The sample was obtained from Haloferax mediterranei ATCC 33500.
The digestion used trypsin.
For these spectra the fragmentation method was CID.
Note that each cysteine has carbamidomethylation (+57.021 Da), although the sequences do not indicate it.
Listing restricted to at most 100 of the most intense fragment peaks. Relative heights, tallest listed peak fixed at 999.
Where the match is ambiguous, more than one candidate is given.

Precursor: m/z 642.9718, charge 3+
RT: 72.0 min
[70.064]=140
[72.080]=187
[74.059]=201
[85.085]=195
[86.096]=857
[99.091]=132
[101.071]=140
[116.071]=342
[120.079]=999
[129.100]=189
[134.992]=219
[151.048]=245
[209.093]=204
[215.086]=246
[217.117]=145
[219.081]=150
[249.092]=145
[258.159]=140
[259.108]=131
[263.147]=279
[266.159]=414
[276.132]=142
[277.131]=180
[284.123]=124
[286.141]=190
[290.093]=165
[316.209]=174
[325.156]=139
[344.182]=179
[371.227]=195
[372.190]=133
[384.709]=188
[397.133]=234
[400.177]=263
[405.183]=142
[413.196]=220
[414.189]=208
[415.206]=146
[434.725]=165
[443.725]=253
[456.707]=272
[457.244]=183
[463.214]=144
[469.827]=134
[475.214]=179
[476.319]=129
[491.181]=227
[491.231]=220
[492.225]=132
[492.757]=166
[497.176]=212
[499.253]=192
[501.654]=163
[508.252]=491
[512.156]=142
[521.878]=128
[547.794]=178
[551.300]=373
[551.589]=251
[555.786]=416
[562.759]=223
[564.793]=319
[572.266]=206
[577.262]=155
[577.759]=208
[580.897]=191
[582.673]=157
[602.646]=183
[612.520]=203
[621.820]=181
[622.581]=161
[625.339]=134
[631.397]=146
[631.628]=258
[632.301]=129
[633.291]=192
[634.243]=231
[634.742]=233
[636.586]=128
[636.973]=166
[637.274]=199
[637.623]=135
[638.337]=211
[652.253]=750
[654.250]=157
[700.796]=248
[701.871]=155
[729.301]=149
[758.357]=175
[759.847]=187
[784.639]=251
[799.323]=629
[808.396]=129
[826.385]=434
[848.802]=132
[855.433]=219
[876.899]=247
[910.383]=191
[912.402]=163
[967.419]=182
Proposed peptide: FQHKPFTEIFCDMAR
Confidence: confident
Modified residues: only the fixed ones; Molecular formula: C87H127N23O23S2; Monoisotopic mass: 1925.8917 Da; Cleavages seen: 9 of 14; Source protein: Electron transfer flavoprotein alpha subunit (etfA1, I3R858); Position in protein: 236-250; Taxon: Haloferax mediterranei; Observed mass: 1925.894 Da; Order not fixed by the main ion series: F1-Q2, K4-P5, F6-T7, D12-A14
Labelled peaks: 492.23 -> y4, 652.25 -> y5, 799.32 -> y6, 912.40 -> y7, 456.71 -> y7++, 826.39 -> y13++, 276.13 -> b2, 413.20 -> b3, 638.34 -> b5, 443.73 -> b7++, 508.25 -> b8++, 564.79 -> b9++, 876.90 -> b14++, 634.24 -> y5-H2O, 259.11 -> b2-NH3, 434.73 -> b7-H2O++, 499.25 -> b8-H2O++, 555.79 -> b9-H2O++, 636.97 -> precursor-H2O+++, 344.18 -> int TEI, 475.21 -> int PFTE, 70.06 -> imm P, 74.06 -> imm T, 86.10 -> imm L/I, 101.07 -> imm Q, 120.08 -> imm F